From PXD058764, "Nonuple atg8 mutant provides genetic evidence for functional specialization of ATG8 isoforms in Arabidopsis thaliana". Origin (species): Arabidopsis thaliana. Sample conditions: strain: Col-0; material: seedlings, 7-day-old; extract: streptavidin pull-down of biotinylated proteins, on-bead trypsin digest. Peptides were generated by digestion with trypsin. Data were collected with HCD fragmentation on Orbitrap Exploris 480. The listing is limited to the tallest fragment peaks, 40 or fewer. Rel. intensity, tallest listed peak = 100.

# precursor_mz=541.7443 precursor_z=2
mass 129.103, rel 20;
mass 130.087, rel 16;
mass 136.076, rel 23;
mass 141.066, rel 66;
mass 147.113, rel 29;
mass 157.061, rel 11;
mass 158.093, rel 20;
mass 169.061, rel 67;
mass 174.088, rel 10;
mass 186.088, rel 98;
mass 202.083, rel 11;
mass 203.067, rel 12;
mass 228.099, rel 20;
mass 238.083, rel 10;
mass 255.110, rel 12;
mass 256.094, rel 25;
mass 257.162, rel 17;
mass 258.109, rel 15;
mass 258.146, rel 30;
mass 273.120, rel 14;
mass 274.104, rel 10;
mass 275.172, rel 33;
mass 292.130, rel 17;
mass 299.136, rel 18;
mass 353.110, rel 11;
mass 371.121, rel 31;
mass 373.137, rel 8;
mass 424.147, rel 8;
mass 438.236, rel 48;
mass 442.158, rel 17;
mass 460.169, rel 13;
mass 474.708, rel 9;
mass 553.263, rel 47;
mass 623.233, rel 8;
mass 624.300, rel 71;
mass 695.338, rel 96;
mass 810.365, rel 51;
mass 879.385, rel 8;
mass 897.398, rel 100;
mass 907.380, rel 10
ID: ANSDAADYQK
Conf.: 90%
Close rivals: none close
Modified residues: none; Elemental formula: C44H67N13O19; Calculated mass: 1081.4676 Da; Error: +5.9 ppm; Matched intensity: 84%; Cleavages seen: 8 of 9; Observed mass: 1081.474 Da
Ion assignments: 897.398 y8; 186.088 b2; 695.338 y6; 624.300 y5; 169.061 b2-NH3; 810.365 y7; 438.236 y3; 553.263 y4; 275.172 y2; 371.121 b4-NH3; 258.146 y2-NH3; 147.113 y1; 256.094 b3-NH3; 136.076 imm. Y; 158.093 a2; 129.103 y1-H2O; 292.130 int. YQ; 257.162 y2-H2O; 442.158 b5-NH3; 130.087 y1-NH3; 258.109 int. DAA; 273.120 b3; 203.067 int. SD; 255.110 b3-H2O; 202.083 int. NS; 274.104 int. SDA; 174.088 int. NS-CO; 879.385 y8-H2O; 373.137 int. DAAD